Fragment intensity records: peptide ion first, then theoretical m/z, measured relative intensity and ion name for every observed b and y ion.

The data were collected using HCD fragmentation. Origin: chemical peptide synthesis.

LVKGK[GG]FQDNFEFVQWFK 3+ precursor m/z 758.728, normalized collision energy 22
1359.637 13 <y10>
1244.610 15 <y9>
1144.611 6 <b9>
1130.567 30 <y8>
1081.047 7 <y16(2+)>
1064.536 19 <b16(2+)>
1031.513 65 <y15(2+)>
1030.568 9 <b8>
991.002 14 <b15(2+)>
983.499 91 <y7>
967.465 30 <y14(2+)>
915.541 7 <b7>
897.962 22 <b14(2+)>
854.456 100 <y6>
833.933 36 <b13(2+)>
817.886 9 <y12(2+)>
787.482 9 <b6>
784.399 37 <b12(2+)>
744.351 11 <y11(2+)>
710.865 85 <b11(2+)>
707.388 43 <y5>
646.343 72 <b10(2+)>
640.414 10 <b5>
622.809 6 <y9(2+)>
608.319 38 <y4>
572.809 34 <b9(2+)>
565.787 11 <y8(2+)>
515.788 27 <b8(2+)>
492.253 4 <y7(2+)>
480.261 34 <y3>
458.274 19 <b7(2+)>
427.732 3 <y6(2+)>
398.276 3 <b4>
341.255 4 <b3>
320.711 2 <b5(2+)>
294.181 23 <y2>
213.160 29 <b2>
147.113 18 <y1>

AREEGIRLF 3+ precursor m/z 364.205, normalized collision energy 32
656.336 6 <b6>
605.377 43 <y5>
548.355 30 <y4>
543.252 44 <b5>
510.285 4 <y8(2+)>
486.231 17 <b4>
435.271 100 <y3>
406.722 34 <b7(2+)>
357.188 24 <b3>
279.170 5 <y2>
228.146 35 <b2>
166.086 33 <y1>

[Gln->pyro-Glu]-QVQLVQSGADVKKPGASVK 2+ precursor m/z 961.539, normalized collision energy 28
1589.865 3 <b16>
1583.911 3 <y16>
1470.828 14 <y15>
1371.759 34 <y14>
1364.753 32 <b13>
1243.700 44 <y13>
1156.668 26 <y12>
1108.563 4 <b11>
1099.647 6 <y11>
1028.610 14 <y10>
1009.495 4 <b10>
913.583 30 <y9>
894.468 3 <b9>
888.486 2 <b18(2+)>
856.489 8 <y17(2+)>
814.515 14 <y8>
792.459 14 <y16(2+)>
766.409 9 <b7>
735.917 22 <y15(2+)>
679.377 7 <b6>
622.354 10 <y13(2+)>
578.838 2 <y12(2+)>
558.325 77 <y6>
551.319 65 <b5>
461.272 2 <y5>
452.250 100 <b4>
339.166 93 <b3>
333.213 7 <y3>
246.181 2 <y2>
211.108 3 <b2>

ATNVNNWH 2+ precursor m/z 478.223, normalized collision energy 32
884.401 4 <y7>
783.353 55 <y6>
669.310 44 <y5>
570.242 100 <y4>
456.199 35 <y3>
442.704 3 <y7(2+)>
386.203 6 <b4>
342.156 52 <y2>
335.159 2 <y5(2+)>
287.135 21 <b3>
173.092 46 <b2>
156.077 84 <y1>

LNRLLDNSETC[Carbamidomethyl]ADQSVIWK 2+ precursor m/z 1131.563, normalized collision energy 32
1929.933 30 <b17>
1816.849 28 <b16>
1717.781 13 <b15>
1630.749 9 <b14>
1537.695 13 <y13>
1502.690 78 <b13>
1423.652 7 <y12>
1387.663 17 <b12>
1316.626 15 <b11>
1207.578 7 <y10>
1156.596 22 <b10>
1058.510 11 <b18(2+)>
1055.548 37 <b9>
965.470 4 <b17(2+)>
946.499 4 <y8>
926.505 9 <b8>
859.394 30 <b15(2+)>
839.473 11 <b7>
815.878 11 <b14(2+)>
760.435 9 <y6>
751.849 20 <b13(2+)>
725.430 78 <b6>
694.335 7 <b12(2+)>
632.377 15 <y5>
610.404 24 <b5>
545.345 13 <y4>
497.319 7 <b4>
446.276 41 <y3>
384.235 7 <b3>
333.192 100 <y2>
147.113 20 <y1>

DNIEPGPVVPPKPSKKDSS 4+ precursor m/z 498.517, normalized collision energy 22
822.399 8 <b8>
760.428 12 <y15(2+)>
748.384 2 <y7>
723.331 2 <b7>
711.901 3 <y14(2+)>
683.390 5 <y13(2+)>
634.864 6 <y12(2+)>
626.278 7 <b6>
587.996 6 <y17(3+)>
585.330 25 <y11(2+)>
550.302 10 <y16(3+)>
535.796 93 <y10(2+)>
507.287 100 <y15(3+)>
487.269 4 <y9(2+)>
474.937 3 <y14(3+)>
472.204 9 <b4>
455.929 16 <y13(3+)>
390.556 3 <y11(3+)>
374.695 2 <y7(2+)>
357.533 9 <y10(3+)>
343.161 8 <b3>
230.077 21 <b2>
106.050 2 <y1>

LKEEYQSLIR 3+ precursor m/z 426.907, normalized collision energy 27
1037.526 1 <y8>
878.425 1 <b7>
791.393 2 <b6>
779.441 2 <y6>
663.335 9 <b5>
616.378 12 <y5>
583.314 12 <y9(2+)>
500.271 12 <b4>
488.319 100 <y4>
401.287 25 <y3>
396.200 2 <b6(2+)>
371.229 3 <b3>
332.171 4 <b5(2+)>
288.203 29 <y2>
244.663 2 <y4(2+)>
242.186 6 <b2>
201.147 2 <y3(2+)>
175.119 15 <y1>

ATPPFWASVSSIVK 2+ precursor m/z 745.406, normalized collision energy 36
1317.720 6 <y12>
1220.667 25 <y11>
1123.615 19 <y10>
976.546 45 <y9>
957.483 5 <b9>
790.467 36 <y8>
719.430 23 <y7>
659.364 100 <y12(2+)>
632.398 7 <y6>
610.837 19 <y11(2+)>
533.329 13 <y5>
446.297 8 <y4>
359.265 3 <y3>
270.145 4 <b3>
246.181 37 <y2>
173.092 4 <b2>
147.113 39 <y1>

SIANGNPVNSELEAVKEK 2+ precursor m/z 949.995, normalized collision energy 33
1513.786 8 <y14>
1456.764 7 <y13>
1342.721 100 <y12>
1245.668 10 <y11>
1196.591 7 <b12>
1146.600 32 <y10>
1032.557 17 <y9>
945.525 7 <y8>
849.936 11 <y16(2+)>
816.483 11 <y7>
814.418 7 <y15(2+)>
757.396 5 <y14(2+)>
728.886 5 <y13(2+)>
703.398 11 <y6>
671.864 21 <y12(2+)>
654.321 2 <b7>
574.356 19 <y5>
557.268 9 <b6>
503.319 12 <y4>
443.225 10 <b5>
404.250 32 <y3>
386.203 3 <b4>
276.155 13 <y2>
272.160 13 <b3>
201.123 31 <b2>
147.113 5 <y1>

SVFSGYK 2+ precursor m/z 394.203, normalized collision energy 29
700.366 3 <y6>
601.298 100 <y5>
454.230 32 <y4>
367.198 22 <y3>
310.176 14 <y2>
301.153 2 <y5(2+)>
187.108 25 <b2>
147.113 23 <y1>

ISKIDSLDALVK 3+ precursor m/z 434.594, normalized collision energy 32
973.556 85 <y9>
943.509 15 <b9>
872.472 3 <b8>
860.472 82 <y8>
757.445 2 <b7>
745.445 33 <y7>
658.413 17 <y6>
644.361 30 <b6>
594.845 45 <y11(2+)>
557.329 9 <b5>
551.329 22 <y10(2+)>
545.329 100 <y5>
442.302 8 <b4>
436.740 3 <b8(2+)>
430.302 59 <y4>
359.265 31 <y3>
329.218 44 <b3>
322.684 2 <b6(2+)>
279.168 2 <b5(2+)>
246.181 72 <y2>
201.123 18 <b2>
147.113 73 <y1>

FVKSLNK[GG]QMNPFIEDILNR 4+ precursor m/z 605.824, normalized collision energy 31
1304.678 5 <b10>
1190.635 3 <b9>
1019.552 5 <y8>
953.480 6 <b15(2+)>
872.484 53 <y7>
831.445 12 <b13(2+)>
774.903 36 <b12(2+)>
759.400 100 <y6>
701.369 20 <b11(2+)>
689.398 8 <b6>
652.843 37 <b10(2+)>
630.357 72 <y5>
595.821 3 <b9(2+)>
575.355 4 <b5>
558.806 3 <y9(2+)>
530.301 3 <b8(2+)>
515.330 36 <y4>
467.915 8 <b11(3+)>
436.745 3 <y7(2+)>
435.564 5 <b10(3+)>
402.246 58 <y3>
375.239 2 <b3>
289.162 21 <y2>
258.169 2 <y4(2+)>
247.144 11 <b2>
175.119 10 <y1>